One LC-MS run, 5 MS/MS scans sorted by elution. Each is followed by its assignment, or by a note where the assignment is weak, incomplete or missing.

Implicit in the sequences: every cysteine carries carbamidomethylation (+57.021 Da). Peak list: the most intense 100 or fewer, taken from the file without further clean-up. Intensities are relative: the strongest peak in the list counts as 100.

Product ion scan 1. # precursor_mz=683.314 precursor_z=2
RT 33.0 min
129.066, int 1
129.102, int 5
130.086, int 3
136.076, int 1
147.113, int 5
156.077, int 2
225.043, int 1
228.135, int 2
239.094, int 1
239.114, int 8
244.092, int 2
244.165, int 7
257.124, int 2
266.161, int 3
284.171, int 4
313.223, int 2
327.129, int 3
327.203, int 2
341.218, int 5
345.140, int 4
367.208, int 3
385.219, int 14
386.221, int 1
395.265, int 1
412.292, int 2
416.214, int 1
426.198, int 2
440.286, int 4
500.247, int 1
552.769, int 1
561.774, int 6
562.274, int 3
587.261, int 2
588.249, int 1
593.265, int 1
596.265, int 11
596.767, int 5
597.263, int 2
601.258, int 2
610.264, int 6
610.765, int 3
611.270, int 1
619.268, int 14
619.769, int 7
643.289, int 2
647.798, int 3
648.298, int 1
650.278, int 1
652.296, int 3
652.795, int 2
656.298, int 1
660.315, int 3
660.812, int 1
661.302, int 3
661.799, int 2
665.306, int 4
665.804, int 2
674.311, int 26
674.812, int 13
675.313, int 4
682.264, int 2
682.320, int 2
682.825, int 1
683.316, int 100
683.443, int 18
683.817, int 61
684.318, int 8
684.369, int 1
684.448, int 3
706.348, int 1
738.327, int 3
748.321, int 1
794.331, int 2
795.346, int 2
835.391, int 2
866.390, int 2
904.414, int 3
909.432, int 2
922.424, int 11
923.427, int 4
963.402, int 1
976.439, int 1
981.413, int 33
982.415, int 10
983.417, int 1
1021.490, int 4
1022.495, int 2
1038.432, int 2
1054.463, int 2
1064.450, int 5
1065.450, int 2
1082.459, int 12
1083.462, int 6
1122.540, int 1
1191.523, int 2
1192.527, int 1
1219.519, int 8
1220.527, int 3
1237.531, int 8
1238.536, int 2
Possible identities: unidentified

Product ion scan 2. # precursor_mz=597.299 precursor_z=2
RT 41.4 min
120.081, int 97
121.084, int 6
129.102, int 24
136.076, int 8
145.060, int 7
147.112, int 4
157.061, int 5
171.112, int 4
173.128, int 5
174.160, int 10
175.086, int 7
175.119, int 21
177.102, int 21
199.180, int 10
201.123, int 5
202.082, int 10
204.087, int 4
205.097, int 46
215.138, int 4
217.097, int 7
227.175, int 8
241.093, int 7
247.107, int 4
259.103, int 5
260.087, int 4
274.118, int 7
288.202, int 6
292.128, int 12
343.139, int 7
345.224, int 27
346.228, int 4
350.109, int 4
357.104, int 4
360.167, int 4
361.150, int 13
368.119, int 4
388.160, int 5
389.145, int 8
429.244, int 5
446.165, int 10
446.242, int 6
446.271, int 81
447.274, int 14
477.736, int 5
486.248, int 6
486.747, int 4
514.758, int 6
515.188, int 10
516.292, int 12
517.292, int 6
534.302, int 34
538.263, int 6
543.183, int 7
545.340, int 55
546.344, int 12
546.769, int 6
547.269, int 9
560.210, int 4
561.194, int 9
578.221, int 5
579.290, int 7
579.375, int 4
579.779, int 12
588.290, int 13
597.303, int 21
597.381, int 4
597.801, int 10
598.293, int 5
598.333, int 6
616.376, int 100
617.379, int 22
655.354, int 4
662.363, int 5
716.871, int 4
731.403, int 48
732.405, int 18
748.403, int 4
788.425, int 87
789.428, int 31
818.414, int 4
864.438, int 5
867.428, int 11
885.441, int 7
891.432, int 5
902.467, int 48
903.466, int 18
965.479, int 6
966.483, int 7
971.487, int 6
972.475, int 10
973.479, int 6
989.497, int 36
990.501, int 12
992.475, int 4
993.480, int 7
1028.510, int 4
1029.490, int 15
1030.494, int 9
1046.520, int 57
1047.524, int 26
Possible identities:
#1 FGSNGDAISGLR - very strong
Formula: C50H80N16O18
Theoretical neutral mass: 1192.5836 Da
Intensity explained: 68%
Bonds covered: 10 of 11
Peptide ends: one end was not made by the enzyme
Fragment ions: 616.376 = y6+ | 120.081 = imm. F | 788.425 = y8+ | 1046.520 = y11+ | 545.340 = y5+ | 902.467 = y9+ | 731.403 = y7+ | 205.097 = b2+ | 989.497 = y10+ | 789.428 = y8+ isotope | 345.224 = y3+ | 1047.524 = y11+ isotope | 617.379 = y6+ isotope | 175.119 = y1+ | 177.102 = a2+ | 732.405 = y7+ isotope | 903.466 = y9+ isotope | 1029.490 = y11-NH3+ | 588.290 = precursor-H2O++ | 546.344 = y5+ isotope | 990.501 = y10+ isotope | 292.128 = b3+ | 972.475 = y10-NH3+ | 202.082 = int SN | 446.165 = b5-NH3+ | 561.194 = b6-NH3+ | 1030.494 = y11-NH3+ isotope | 389.145 = b4-NH3+ | 274.118 = b3-H2O+ | 145.060 = int GS | 885.441 = y9-NH3+ | 241.093 = int GSN-H2O | 971.487 = y10-H2O+ | 973.479 = y10-NH3+ isotope | 121.084 = imm. F isotope | 288.202 = y2+ | 514.758 = y11-H2O++ | 486.248 = y10-H2O++ | 201.123 = int IS | 173.128 = int IS-CO | 388.160 = b4-H2O+ | 259.103 = int GSN | 578.221 = b6+ | 346.228 = y3+ isotope | 560.210 = b6-H2O+ | 1028.510 = y11-H2O+ | 486.747 = y10-H2O++ isotope | 171.112 = int GL

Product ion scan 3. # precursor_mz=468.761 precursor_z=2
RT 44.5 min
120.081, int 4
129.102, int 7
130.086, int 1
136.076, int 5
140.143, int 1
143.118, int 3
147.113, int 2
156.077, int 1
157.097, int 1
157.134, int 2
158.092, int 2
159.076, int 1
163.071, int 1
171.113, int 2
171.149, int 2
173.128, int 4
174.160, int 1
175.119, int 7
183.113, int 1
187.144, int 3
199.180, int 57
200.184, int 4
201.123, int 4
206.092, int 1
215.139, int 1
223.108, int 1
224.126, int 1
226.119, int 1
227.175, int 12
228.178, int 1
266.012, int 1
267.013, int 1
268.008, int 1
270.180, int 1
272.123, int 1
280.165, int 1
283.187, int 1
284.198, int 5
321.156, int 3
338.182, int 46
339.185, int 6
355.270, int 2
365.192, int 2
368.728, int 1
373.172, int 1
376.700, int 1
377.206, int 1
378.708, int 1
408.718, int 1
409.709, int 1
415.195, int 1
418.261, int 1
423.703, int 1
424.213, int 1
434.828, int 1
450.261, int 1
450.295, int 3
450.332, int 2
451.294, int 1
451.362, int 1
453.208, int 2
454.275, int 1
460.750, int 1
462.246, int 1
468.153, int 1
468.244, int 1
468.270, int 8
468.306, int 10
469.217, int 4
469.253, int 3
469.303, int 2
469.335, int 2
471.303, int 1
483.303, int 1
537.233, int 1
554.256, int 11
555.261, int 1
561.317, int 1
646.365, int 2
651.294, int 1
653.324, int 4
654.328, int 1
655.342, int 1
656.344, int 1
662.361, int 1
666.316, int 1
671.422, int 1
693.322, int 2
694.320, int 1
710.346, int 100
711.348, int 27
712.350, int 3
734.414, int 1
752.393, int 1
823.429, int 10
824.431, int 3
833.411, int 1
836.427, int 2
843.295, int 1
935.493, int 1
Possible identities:
#1 LLGVTDYR - weak
#2 LIGVTDYR - weak
These differ only by I and L, which have the same mass.
Fragment ions (best match): 710.346 = y6+ | 199.180 = a2+ | 338.182 = y2+ | 711.348 = y6+ isotope | 227.175 = b2+ | 554.256 = y4+ | 823.429 = y7+ | 129.102 = int GV-CO | 175.119 = y1+ | 339.185 = y2+ isotope | 136.076 = imm. Y | 284.198 = b3+ | 173.128 = int VT-CO | 653.324 = y5+ | 200.184 = a2+ isotope | 201.123 = int VT | 712.350 = y6+ 2nd isotope | 321.156 = y2-NH3+ | 824.431 = y7+ isotope | 143.118 = int LG-CO | 453.208 = y3+ | 693.322 = y6-NH3+ | 171.113 = int LG | 158.092 = y1-NH3+ | 555.261 = y4+ isotope | 537.233 = y4-NH3+ | 157.097 = int GV | 183.113 = int VT-H2O | 270.180 = int LGV | 228.178 = b2+ isotope | 373.172 = int GVTD | 654.328 = y5+ isotope | 694.320 = y6-NH3+ isotope

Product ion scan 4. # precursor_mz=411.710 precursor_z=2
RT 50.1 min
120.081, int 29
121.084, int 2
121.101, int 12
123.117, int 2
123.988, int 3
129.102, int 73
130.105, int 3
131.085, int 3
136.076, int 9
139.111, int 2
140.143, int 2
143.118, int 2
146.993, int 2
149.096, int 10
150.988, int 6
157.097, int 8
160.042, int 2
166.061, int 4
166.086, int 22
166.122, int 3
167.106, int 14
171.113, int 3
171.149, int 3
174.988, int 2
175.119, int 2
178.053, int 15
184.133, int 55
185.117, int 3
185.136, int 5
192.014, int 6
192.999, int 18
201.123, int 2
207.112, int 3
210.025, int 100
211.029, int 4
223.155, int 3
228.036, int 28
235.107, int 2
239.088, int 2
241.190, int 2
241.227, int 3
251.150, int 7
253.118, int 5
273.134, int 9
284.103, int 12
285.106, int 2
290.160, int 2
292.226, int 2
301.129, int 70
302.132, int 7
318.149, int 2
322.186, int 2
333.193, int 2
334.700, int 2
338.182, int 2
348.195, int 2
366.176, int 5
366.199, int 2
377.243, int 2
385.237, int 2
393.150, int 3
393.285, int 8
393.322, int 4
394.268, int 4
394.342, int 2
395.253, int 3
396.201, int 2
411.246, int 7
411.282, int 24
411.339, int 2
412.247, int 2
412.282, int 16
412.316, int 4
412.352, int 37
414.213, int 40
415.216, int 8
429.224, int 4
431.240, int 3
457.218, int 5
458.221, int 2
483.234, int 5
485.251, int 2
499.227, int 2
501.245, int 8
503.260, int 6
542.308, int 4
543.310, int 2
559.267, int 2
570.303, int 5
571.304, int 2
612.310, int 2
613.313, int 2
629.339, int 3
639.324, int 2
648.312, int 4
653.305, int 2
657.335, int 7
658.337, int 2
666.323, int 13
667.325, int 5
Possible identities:
#1 GVYHLSF - moderate
Fragment ions: 129.102 = a2+ | 414.213 = int YHL | 120.081 = imm. F | 166.086 = y1+ | 666.323 = y5+ | 136.076 = imm. Y | 501.245 = int YHLS | 157.097 = b2+ | 415.216 = int YHL isotope | 657.335 = b6+ | 503.260 = y4+ | 457.218 = b4+ | 253.118 = y2+ | 570.303 = b5+ | 667.325 = y5+ isotope | 542.308 = a5+ | 648.312 = y5-H2O+ | 429.224 = a4+ | 130.105 = a2+ isotope | 629.339 = a6+ | 338.182 = int HLS | 639.324 = b6-H2O+ | 485.251 = y4-H2O+ | 348.195 = y3-H2O+ | 235.107 = y2-H2O+ | 121.084 = imm. F isotope | 658.337 = b6+ isotope | 366.199 = y3+ | 571.304 = b5+ isotope | 458.221 = b4+ isotope | 543.310 = a5+ isotope

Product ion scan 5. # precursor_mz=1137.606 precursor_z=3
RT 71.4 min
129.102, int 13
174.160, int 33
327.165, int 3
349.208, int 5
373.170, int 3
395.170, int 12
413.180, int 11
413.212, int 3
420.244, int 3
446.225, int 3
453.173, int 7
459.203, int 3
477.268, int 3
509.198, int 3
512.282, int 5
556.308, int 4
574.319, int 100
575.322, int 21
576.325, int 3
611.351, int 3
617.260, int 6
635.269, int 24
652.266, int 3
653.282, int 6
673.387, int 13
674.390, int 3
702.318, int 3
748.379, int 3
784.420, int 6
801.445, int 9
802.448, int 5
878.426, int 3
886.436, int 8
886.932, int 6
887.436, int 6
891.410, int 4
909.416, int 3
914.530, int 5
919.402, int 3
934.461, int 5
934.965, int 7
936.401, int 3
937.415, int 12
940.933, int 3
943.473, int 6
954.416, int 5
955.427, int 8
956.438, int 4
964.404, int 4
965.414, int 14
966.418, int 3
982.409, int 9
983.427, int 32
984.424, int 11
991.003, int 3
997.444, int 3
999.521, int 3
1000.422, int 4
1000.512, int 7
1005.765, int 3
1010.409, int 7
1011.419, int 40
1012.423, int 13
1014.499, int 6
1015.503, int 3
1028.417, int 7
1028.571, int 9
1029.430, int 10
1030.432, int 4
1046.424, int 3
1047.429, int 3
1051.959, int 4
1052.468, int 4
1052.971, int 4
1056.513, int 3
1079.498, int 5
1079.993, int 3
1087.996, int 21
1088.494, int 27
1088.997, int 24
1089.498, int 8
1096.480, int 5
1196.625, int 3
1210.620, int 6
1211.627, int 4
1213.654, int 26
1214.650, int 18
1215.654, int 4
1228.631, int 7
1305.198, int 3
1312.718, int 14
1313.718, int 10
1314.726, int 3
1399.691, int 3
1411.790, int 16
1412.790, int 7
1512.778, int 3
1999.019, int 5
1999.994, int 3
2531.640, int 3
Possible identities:
#1 YNTSVHALQTLN[Deamidated]GLSGDLIVVGQNIQVPGATTK via the M+1 peak - moderate
#2 YNTSVHALQTLNGLSGDLIVVGQNIQVPGATTK via the M+2 peak - very weak
Deamidation and a 13C precursor both add about 1 Da.
Fragment ions (best match): 574.319 = y6+ | 1213.654 = y12+ | 575.322 = y6+ isotope | 1214.650 = y12+ isotope | 1411.790 = y14+ | 1312.718 = y13+ | 129.102 = y1-H2O+ | 673.387 = y7+ | 1313.718 = y13+ isotope | 1028.571 = y10+ | 801.445 = y8+ | 886.436 = b8+ | 1228.631 = b11+ | 1412.790 = y14+ isotope | 934.965 = b18-H2O++ isotope | 887.436 = b8+ isotope | 943.473 = b18++ | 1210.620 = b11-H2O+ | 1014.499 = b9+ | 784.420 = y8-NH3+ | 914.530 = y9+ | 1999.019 = b19+ | 349.208 = y3+ | 934.461 = b18-H2O++ | 802.448 = y8+ isotope | 556.308 = y6-H2O+ | 1215.654 = y12+ 2nd isotope | 1211.627 = b11-H2O+ isotope | 702.318 = b6+ | 420.244 = y4+ | 477.268 = y5+ | 674.390 = y7+ isotope | 327.165 = int PGAT | 1314.726 = y13+ 2nd isotope | 1196.625 = y12-NH3+ | 748.379 = b14-H2O++ | 1015.503 = b9+ isotope | 373.170 = int N[Deamidated]GLS | 576.325 = y6+ 2nd isotope | 413.212 = int GQNI | 991.003 = b19-H2O++

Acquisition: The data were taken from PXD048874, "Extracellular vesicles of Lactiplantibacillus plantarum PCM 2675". Proteins carried in extracellular vesicles of the probiotic Lactiplantibacillus plantarum PCM 2675 were identified by shotgun proteomics. Vesicles were isolated from cells grown on MRS agar, and two biological replicates were analysed; there is no comparison group in this dataset. The sample: organism: Lactiplantibacillus plantarum; strain: PCM 2675; material: extracellular vesicles; medium: MRS agar. Proteins were digested with trypsin. The mass spectrometer used for acquisition was Q Exactive HF.